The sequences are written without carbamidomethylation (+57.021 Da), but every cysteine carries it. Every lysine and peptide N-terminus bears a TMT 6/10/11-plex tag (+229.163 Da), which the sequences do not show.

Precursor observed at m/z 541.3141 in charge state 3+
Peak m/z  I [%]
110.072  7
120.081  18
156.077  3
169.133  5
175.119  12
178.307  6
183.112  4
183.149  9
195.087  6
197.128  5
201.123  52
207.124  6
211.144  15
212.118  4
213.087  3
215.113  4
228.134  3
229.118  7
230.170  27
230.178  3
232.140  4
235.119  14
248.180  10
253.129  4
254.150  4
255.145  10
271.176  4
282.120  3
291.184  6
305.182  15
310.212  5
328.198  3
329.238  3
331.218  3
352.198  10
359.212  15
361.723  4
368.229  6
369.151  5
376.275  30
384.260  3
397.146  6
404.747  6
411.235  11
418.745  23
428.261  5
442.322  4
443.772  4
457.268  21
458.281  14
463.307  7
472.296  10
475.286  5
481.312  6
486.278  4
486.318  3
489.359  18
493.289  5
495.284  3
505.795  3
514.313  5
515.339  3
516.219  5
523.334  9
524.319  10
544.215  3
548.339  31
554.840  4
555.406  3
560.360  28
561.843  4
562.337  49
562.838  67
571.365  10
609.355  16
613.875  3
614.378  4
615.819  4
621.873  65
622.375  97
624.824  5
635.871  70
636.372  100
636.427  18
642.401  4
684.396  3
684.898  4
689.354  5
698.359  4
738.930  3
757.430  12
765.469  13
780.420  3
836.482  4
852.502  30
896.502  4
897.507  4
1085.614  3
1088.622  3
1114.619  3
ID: EVLADRPLFPHV
Certainty: secure, 99%
Theoretical neutral mass: 1620.9191 Da | Bonds covered: 10 of 11 | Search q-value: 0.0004 | Organism: Mus musculus | Specificity: one end was not made by the enzyme
Annotated peaks: 255.145 is y2 +HV; 352.198 is y3 +P; 359.212 is b1 +E; 458.281 is b2 +V; 571.365 is b3 +L; 642.401 is b4 +A; 757.430 is b5 +D; 457.268 is b6^2+ +R; 505.795 is b7^2+ +P; 562.337 is b8^2+ +L; 635.871 is b9^2+ +F; 684.396 is b10^2+ +P; 896.502 is b6-NH3; 331.218 is a1; 514.313 is int(RPLF); 110.072 is immonium H; 120.081 is immonium F; 230.170 is intact tag; 562.838 is b8^2+ isotope; 636.372 is b9^2+ isotope; 684.898 is b10^2+ isotope; 897.507 is b6-NH3 isotope

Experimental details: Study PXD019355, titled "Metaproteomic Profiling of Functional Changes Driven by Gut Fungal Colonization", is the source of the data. Sampled organism(s): Mus musculus. Recorded for this sample: material: jejunal tissue. The digest was prepared with trypsin. Run on Orbitrap Fusion Lumos, fragmented with HCD.